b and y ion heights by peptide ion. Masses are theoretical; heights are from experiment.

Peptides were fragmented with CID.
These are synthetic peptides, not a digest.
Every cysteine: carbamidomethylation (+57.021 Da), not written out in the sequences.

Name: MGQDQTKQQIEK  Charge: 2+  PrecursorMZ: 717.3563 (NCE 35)
276.155	31	y2
317.128	16	b3
389.239	26	y3
395.182	1	b7 2+
432.155	45	b4
437.753	2	y7 2+
459.211	4	b8 2+
501.783	13	y8 2+
517.298	38	y4
523.240	17	b9 2+
559.296	29	y9 2+
560.213	17	b5
579.782	12	b10 2+
623.325	36	y10 2+
644.304	27	b11 2+
645.357	75	y5
651.836	100	y11 2+
661.261	20	b6
773.452	63	y6
789.356	26	b7
874.499	76	y7
917.415	43	b8
1002.558	66	y8
1045.473	40	b9
1117.585	46	y9
1158.557	97	b10
1245.643	3	y10
1287.600	56	b11
1302.665	5	y11

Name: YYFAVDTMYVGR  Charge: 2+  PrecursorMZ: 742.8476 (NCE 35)
232.140	7	y2
327.134	22	b2
331.209	8	y3
474.202	20	b3
494.272	32	y4
545.239	23	b4
579.784	13	y10 2+
625.313	15	y5
644.308	33	b5
661.316	4	y11 2+
726.360	22	y6
759.335	6	b6
841.387	100	y7
860.383	7	b7
940.456	51	y8
991.423	14	b8
1011.493	40	y9
1154.486	9	b9
1158.561	52	y10
1253.555	12	b10
1310.576	3	b11

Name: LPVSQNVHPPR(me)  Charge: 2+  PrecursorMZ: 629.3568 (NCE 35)
189.135	10	y1
211.144	3	b2
286.187	4	y2
310.213	2	b3
367.209	3	y6 2+
383.240	100	y3
397.245	3	b4
431.238	4	y7 2+
474.754	20	y8 2+
486.767	3	b9 2+
520.299	29	y4
524.288	12	y9 2+
525.303	4	b5
535.293	2	b10 2+
572.815	64	y10 2+
639.346	3	b6
733.410	11	y6
738.414	9	b7
861.469	6	y7
875.473	99	b8
948.501	14	y8
972.526	5	b9
1047.569	6	y9
1069.579	3	b10
1144.622	4	y10

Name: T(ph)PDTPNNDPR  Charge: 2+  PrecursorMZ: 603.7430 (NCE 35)
175.119	4	y1
272.172	95	y2
387.199	2	y3
495.149	7	b4
501.242	4	y4
513.236	1	y9 2+
592.201	14	b5
712.337	12	y6
820.287	3	b7
935.314	100	b8
1032.367	1	b9

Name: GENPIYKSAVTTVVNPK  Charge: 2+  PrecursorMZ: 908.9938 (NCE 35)
301.114	2	b3
358.208	9	y3
398.167	7	b4
457.277	16	y4
464.777	5	y9 2+
511.251	7	b5
556.345	9	y5
572.340	7	y11 2+
631.325	5	b12 2+
653.872	9	y12 2+
657.393	37	y6
674.314	26	b6
680.859	2	b13 2+
710.414	5	y13 2+
730.393	9	b14 2+
758.441	93	y7
787.415	12	b15 2+
802.409	16	b7
815.962	95	y15 2+
835.941	42	b16 2+
857.509	35	y8
880.483	44	y16 2+
889.441	28	b8
928.546	26	y9
960.479	12	b9
1015.578	100	y10
1059.547	23	b10
1143.673	70	y11
1160.595	7	b11
1261.642	12	b12
1306.737	63	y12
1360.711	12	b13
1419.821	5	y13
1459.779	19	b14
1516.873	7	y14
1573.822	26	b15

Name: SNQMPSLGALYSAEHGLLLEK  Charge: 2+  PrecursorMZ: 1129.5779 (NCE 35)
330.141	1	b3
389.239	4	y3
461.181	3	b4
502.324	6	y4
548.803	1	y10 2+
615.408	4	y5
630.335	1	y11 2+
645.266	3	b6
672.429	18	y6
722.396	2	y13 2+
750.906	6	y14 2+
758.350	12	b7
793.867	3	b15 2+
807.448	16	y15 2+
809.488	23	y7
815.372	9	b8
822.378	2	b16 2+
850.965	9	y16 2+
878.920	2	b17 2+
886.409	16	b9
899.491	100	y17 2+
935.462	7	b18 2+
938.531	15	y8
965.011	41	y18 2+
992.004	9	b19 2+
999.493	58	b10
1009.568	19	y9
1029.040	16	y19 2+
1056.525	24	b20 2+
1086.062	21	y20 2+
1096.600	74	y10
1162.556	9	b11
1249.588	6	b12
1259.663	42	y11
1320.625	5	b13
1372.747	28	y12
1443.784	15	y13
1449.668	9	b14
1500.806	65	y14
1586.727	10	b15
1613.890	12	y15
1643.748	2	b16
1700.922	7	y16
1756.832	10	b17
1797.974	92	y17
1869.916	7	b18
1929.015	8	y18
1983.000	7	b19

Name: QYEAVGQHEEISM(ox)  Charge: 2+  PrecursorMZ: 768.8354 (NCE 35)
253.085	37	y2
292.129	4	b2
366.169	14	y3
421.172	10	b3
445.190	2	y7 2+
473.700	6	y8 2+
492.209	8	b4
495.212	6	y4
521.733	2	b9 2+
523.235	8	y9 2+
558.753	8	y10 2+
586.254	4	b10 2+
591.277	14	b5
623.274	14	y11 2+
624.255	8	y5
642.796	6	b11 2+
648.299	6	b6
686.312	24	b12 2+
704.806	73	y12 2+
761.313	33	y6
889.372	8	y7
913.416	6	b8
946.393	100	y8
1042.459	4	b9
1045.462	22	y9
1116.499	12	y10
1171.501	24	b10
1245.542	12	y11
1284.585	59	b11
1371.618	10	b12

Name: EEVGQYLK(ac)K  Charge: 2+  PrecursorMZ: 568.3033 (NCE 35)
259.092	8	b2
317.218	22	y2
358.161	4	b3
361.216	1	y5 2+
389.727	5	y6 2+
415.182	1	b4
430.302	38	y3
439.261	52	y7 2+
543.241	3	b5
593.366	100	y4
706.304	2	b6
721.424	11	y5
778.446	68	y6
819.388	4	b7
877.514	23	y7
989.494	12	b8

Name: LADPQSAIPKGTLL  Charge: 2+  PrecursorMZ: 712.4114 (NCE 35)
245.186	2	y2
300.155	4	b3
371.247	1	y7 2+
514.311	2	y10 2+
525.267	7	b5
531.350	3	y5
562.837	99	y11 2+
590.322	10	b12 2+
612.299	17	b6
620.351	22	y12 2+
628.403	100	y6
646.864	38	b13 2+
655.869	32	y13 2+
683.336	27	b7
741.487	24	y7
796.420	71	b8
812.524	13	y8
893.473	2	b9
899.556	18	y9
1021.568	1	b10
1027.615	2	y10
1078.589	1	b11
1124.667	11	y11
1179.637	6	b12
1239.694	4	y12